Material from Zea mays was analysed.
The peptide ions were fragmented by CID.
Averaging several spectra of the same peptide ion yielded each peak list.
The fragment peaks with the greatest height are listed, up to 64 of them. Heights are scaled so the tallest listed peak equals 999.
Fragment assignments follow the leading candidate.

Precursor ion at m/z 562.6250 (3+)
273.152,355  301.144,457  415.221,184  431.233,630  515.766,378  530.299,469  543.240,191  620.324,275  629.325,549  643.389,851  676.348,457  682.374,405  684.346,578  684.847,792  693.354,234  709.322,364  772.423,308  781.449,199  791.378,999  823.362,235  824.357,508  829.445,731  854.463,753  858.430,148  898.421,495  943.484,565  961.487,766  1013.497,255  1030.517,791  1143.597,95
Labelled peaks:
- 791.38: y16-17^2+
- 643.39: y5
- 684.85: y13-17^2+
- 1030.52: y9
- 829.45: y7
- 431.23: y3
- 684.35: y13-18^2+
- 943.48: y8
- 629.33: y12^2+
- 530.30: y4
- 301.14: b4
- 515.77: y9^2+
- 273.15: a4
- 772.42: y6
- 620.32: y12-18^2+
- 1013.50: y9-17
- 693.35: y13^2+
- 543.24: b7
- 415.22: y7^2+
- 1143.60: y10
Potential peptides: {"SGGVQGGISNGEIVHFK": "99%"}
Formula: C73H116N22O24
Monoisotopic mass: 1684.8533 Da
Bond coverage: 10 of 16